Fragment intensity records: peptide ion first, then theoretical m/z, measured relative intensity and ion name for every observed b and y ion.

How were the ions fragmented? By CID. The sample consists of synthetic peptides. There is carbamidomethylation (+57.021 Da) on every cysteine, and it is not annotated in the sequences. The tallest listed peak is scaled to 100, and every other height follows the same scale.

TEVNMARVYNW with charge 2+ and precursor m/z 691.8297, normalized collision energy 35
1178.562  43 <b10>
1152.562  19 <y9>
1064.519  100 <b9>
1053.493  27 <y8>
939.451  13 <y7>
901.456  64 <b8>
808.410  37 <y6>
802.388  33 <b7>
737.373  23 <y5>
646.286  9 <b6>
641.306  3 <y10^2>
589.785  70 <b10^2>
581.272  65 <y4>
576.785  23 <y9^2>
575.249  20 <b5>
532.763  9 <b9^2>
527.250  2 <y8^2>
482.203  27 <y3>
470.229  1 <y7^2>
451.232  2 <b8^2>
444.209  4 <b4>
401.697  2 <b7^2>
369.190  1 <y5^2>
330.166  9 <b3>
319.140  47 <y2>
231.098  14 <b2>
205.097  8 <y1>

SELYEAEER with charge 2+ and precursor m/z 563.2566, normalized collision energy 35
1038.474  1 <y8>
951.394  4 <b8>
909.431  86 <y7>
822.352  6 <b7>
796.347  100 <y6>
693.309  9 <b6>
633.284  71 <y5>
622.272  16 <b5>
519.741  3 <y8^2>
504.241  39 <y4>
493.229  24 <b4>
455.219  32 <y7^2>
433.204  18 <y3>
398.677  1 <y6^2>
330.166  38 <b3>
317.146  1 <y5^2>
304.162  10 <y2>
217.082  42 <b2>
175.119  2 <y1>

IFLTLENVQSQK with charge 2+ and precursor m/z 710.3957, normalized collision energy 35
1306.700  1 <y11>
1273.679  8 <b11>
1159.632  36 <y10>
1145.620  4 <b10>
1058.588  39 <b9>
1046.548  63 <y9>
945.500  49 <y8>
930.529  29 <b8>
832.416  100 <y7>
831.461  8 <b7>
717.418  6 <b6>
703.373  37 <y6>
653.854  7 <y11^2>
589.330  23 <y5>
588.376  24 <b5>
580.320  45 <y10^2>
523.777  1 <y9^2>
490.262  40 <y4>
475.292  21 <b4>
473.254  15 <y8^2>
416.712  1 <y7^2>
374.244  14 <b3>
362.203  59 <y3>
352.190  1 <y6^2>
275.171  3 <y2>
261.160  25 <b2>

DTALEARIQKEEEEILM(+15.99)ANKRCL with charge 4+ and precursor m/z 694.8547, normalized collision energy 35
1650.783  1 <y13>
1521.740  1 <y12>
1392.697  1 <y11>
1384.707  1 <b12>
1280.665  1 <y21^2>
1263.655  1 <y10>
1255.664  1 <b11>
1188.604  1 <y19^2>
1134.612  1 <y9>
1126.621  1 <b10>
1101.041  1 <b19^2>
1088.564  1 <y17^2>
1044.020  1 <b18^2>
1021.528  1 <y8>
1010.514  1 <y16^2>
1008.501  1 <b17^2>
998.527  3 <b9>
953.972  2 <y15^2>
934.984  6 <b16^2>
908.444  3 <y7>
889.942  10 <y14^2>
887.795  2 <y22^3>
878.442  16 <b15^2>
870.468  3 <b8>
854.112  100 <y21^3>
825.895  15 <y13^2>
821.900  2 <b14^2>
761.409  11 <y6>
761.374  11 <y12^2>
757.384  3 <b7>
757.378  3 <b13^2>
749.724  35 <y18^3>
734.363  1 <b19^3>
726.045  1 <y17^3>
696.852  1 <y11^2>
690.372  1 <y5>
672.670  3 <b17^3>
636.317  3 <y15^3>
632.331  5 <y10^2>
628.336  3 <b11^2>
623.658  11 <b16^3>
601.283  1 <b6>
593.631  2 <y14^3>
585.964  3 <b15^3>
576.329  2 <y4>
567.810  3 <y9^2>
563.814  1 <b10^2>
548.269  1 <b14^3>
530.246  2 <b5>
511.268  3 <y8^2>
507.918  1 <y12^3>
505.255  1 <b13^3>
462.240  1 <b12^3>
454.726  1 <y7^2>
448.234  2 <y3>
435.738  1 <b8^2>
419.226  1 <b11^3>
401.203  2 <b4>
381.208  1 <y6^2>
379.196  1 <b7^2>
378.876  1 <y9^3>
376.212  1 <b10^3>
345.689  1 <y5^2>
341.181  1 <y8^3>
303.486  1 <y7^3>
292.133  1 <y2>
288.119  3 <b3>
224.620  1 <y3^2>
217.082  2 <b2>

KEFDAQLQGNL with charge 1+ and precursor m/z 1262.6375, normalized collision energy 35
1134.543  8 <y10>
1131.543  87 <b10>
1017.500  31 <b9>
1005.500  8 <y9>
960.479  100 <b8>
858.432  3 <y8>
832.420  72 <b7>
743.405  22 <y7>
719.336  33 <b6>
672.367  6 <y6>
591.277  9 <b5>
544.309  6 <y5>
520.240  11 <b4>
431.225  3 <y4>
405.213  3 <b3>